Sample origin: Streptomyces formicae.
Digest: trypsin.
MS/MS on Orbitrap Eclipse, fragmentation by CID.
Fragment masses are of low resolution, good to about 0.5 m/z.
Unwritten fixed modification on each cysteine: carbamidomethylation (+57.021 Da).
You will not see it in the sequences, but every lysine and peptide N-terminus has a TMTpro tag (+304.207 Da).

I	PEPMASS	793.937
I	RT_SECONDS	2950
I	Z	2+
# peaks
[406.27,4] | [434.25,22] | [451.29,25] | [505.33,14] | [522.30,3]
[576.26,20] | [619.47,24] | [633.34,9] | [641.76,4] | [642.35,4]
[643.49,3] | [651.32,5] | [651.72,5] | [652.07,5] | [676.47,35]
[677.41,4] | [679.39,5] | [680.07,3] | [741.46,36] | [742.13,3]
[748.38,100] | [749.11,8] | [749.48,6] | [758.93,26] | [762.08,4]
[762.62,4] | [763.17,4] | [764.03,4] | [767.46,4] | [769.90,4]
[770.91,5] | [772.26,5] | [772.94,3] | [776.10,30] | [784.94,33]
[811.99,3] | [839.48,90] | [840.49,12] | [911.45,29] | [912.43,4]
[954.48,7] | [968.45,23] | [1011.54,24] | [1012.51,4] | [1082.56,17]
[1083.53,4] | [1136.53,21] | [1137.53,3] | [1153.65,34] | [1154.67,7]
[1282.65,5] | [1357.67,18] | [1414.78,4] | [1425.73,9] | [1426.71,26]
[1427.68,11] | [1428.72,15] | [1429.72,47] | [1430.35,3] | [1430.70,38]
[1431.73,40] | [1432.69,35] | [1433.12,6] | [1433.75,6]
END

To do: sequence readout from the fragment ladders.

The precursor m/z of 793.937 at charge 2+ translates to a neutral mass of 1585.859 Da.

y ladder from the C-terminus, baseline water + proton = 19.018:
y1 451.29: +432.27 = K(+304.21)
y2 522.30: +71.01 = A
y3 619.47: +97.17 = P
y4 676.47: +57.00 = G
y5 839.48: +163.01 = Y
y6 954.48: +115.00 = D
y7 1011.54: +57.06 = G
y8 1082.56: +71.02 = A
y9 1153.65: +71.09 = A
Delta (MH+ - last y): 433.22 = E with the terminal +304.21

Here is the b series, read from the N-terminus and starting from a proton (1.007):
b1 434.25: +433.24 = E with the terminal +304.21
b2 505.33: +71.08 = A
b3 576.26: +70.93 = A
b4 633.34: +57.08 = G
b5 748.38: +115.04 = D
b6 911.45: +163.07 = Y
b7 968.45: +57.00 = G
b9 1136.53: +168.08 = possibly A + P (order not shown)
Last b ion to whole peptide (MH+, less water): 432.33 = K(+304.21)

Peptide matched to the spectrum: EAAGDYGPAK, computed mass 1585.860 Da.

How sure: 99%
Fragment matches:
- 406.27: a1
- 434.25: b1
- 451.29: y1
- 505.33: b2
- 522.30: y2
- 576.26: b3
- 619.47: y3
- 633.34: b4
- 676.47: y4
- 677.41: y4 M+1
- 748.38: b5
- 784.94: parent-H2O++
- 839.48: y5
- 840.49: y5 M+1
- 911.45: b6
- 912.43: b6 M+1
- 954.48: y6
- 968.45: b7
- 1011.54: y7
- 1012.51: y7 M+1
- 1082.56: y8
- 1083.53: y8 M+1
- 1136.53: b9
- 1137.53: b9 M+1
- 1153.65: y9
- 1154.67: y9 M+1